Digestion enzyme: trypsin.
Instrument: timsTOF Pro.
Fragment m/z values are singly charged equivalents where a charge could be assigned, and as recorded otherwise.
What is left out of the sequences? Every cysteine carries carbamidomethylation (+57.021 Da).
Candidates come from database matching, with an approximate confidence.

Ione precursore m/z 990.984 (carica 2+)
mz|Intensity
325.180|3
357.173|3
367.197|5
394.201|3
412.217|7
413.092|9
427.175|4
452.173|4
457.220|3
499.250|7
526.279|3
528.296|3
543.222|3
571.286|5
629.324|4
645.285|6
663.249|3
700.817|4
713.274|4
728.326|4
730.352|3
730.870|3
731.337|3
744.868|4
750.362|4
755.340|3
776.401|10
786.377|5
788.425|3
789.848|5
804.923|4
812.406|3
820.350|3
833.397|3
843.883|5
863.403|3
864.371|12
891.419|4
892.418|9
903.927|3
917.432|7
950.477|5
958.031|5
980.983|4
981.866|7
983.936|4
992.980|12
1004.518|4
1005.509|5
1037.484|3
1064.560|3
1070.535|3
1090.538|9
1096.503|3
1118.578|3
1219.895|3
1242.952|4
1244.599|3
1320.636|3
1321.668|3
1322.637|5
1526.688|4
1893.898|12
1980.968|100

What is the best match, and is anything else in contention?
SPLNSYSDLIDFPEVER 0.99

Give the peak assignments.
864.371: b8 | 1090.538: b10 | 499.250: b5 | 412.217: b4 | 645.285: b6-NH3 | 629.324: y5 | 452.173: internal NSYS | 891.419: y7 | 731.337: b7-H2O | 833.397: y14-H2O^2

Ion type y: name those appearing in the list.
y5 and y7.

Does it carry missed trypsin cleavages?
Zero missed sites.

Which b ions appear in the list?
b4, b5, b8 and b10.